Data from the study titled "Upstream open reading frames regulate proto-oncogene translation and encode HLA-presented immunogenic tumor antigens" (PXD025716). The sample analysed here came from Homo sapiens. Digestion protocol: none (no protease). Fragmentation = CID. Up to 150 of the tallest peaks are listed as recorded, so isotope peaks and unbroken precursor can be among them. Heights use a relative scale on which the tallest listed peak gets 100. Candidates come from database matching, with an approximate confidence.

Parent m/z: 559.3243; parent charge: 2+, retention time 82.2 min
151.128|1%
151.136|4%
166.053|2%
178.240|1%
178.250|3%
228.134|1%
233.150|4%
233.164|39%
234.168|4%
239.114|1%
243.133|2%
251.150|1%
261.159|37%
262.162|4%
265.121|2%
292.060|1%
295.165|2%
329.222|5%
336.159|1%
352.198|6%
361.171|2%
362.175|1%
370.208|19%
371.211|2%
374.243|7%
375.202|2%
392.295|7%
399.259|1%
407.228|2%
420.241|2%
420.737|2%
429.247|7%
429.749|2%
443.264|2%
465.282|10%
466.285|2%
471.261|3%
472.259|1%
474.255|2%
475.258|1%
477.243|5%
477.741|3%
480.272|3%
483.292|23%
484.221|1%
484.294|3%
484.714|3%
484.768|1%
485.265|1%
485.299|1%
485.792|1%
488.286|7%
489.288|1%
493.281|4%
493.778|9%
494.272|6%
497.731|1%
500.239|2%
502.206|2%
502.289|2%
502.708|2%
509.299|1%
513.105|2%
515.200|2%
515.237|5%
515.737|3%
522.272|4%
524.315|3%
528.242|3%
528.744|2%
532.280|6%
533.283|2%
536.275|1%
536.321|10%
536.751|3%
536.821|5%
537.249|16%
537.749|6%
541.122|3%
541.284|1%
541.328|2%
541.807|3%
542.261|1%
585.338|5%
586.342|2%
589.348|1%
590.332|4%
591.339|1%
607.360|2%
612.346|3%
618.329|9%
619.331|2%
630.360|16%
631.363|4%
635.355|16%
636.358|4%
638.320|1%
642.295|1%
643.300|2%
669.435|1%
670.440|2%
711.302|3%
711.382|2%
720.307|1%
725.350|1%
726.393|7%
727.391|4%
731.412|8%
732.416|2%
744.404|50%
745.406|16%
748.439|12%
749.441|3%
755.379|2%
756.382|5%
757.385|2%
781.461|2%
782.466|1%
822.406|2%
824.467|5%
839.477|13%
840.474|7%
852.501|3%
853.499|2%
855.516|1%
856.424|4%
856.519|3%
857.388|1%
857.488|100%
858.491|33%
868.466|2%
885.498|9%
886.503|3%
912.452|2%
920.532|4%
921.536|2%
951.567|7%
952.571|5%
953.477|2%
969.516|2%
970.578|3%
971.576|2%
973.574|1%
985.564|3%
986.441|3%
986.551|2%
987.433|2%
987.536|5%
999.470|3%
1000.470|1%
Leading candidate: FLINFIHTL [very strong]
Modifications: none
Chemical formula: C56H84N12O12
Theoretical neutral mass: 1116.6332 Da
Intensity explained: 67%
Order not fixed by the main ion series: none
Interpreted peaks: 233.150 -> y2, 370.208 -> y3, 483.292 -> y4, 630.360 -> y5, 744.404 -> y6, 857.488 -> y7, 429.247 -> y7++, 970.578 -> y8, 485.792 -> y8++, 261.159 -> b2, 374.243 -> b3, 488.286 -> b4, 635.355 -> b5, 748.439 -> b6, 885.498 -> b7, 986.551 -> b8, 493.778 -> b8++, 352.198 -> y3-H2O, 465.282 -> y4-H2O, 612.346 -> y5-H2O, 726.393 -> y6-H2O, 839.477 -> y7-H2O, 420.241 -> y7-H2O++, 420.737 -> y7-NH3++, 471.261 -> b4-NH3, 618.329 -> b5-NH3, 731.412 -> b6-NH3, 868.466 -> b7-NH3, 969.516 -> b8-NH3, 484.768 -> b8-H2O++, 485.265 -> b8-NH3++, 233.164 -> a2, 607.360 -> a5, 228.134 -> int. IN, 239.114 -> int. HT, 251.150 -> int. IH, 375.202 -> int. INF, 234.168 -> a2 M+1, 262.162 -> b2 M+1, 371.211 -> y3 M+1, 429.749 -> y7++ M+1, 466.285 -> y4-H2O M+1, 484.294 -> y4 M+1, 489.288 -> b4 M+1, 619.331 -> b5-NH3 M+1, 631.363 -> y5 M+1, 636.358 -> b5 M+1, 727.391 -> y6-H2O M+1, 732.416 -> b6-NH3 M+1, 745.406 -> y6 M+1, 749.441 -> b6 M+1, 840.474 -> y7-H2O M+1, 858.491 -> y7 M+1, 886.503 -> b7 M+1, 971.576 -> y8 M+1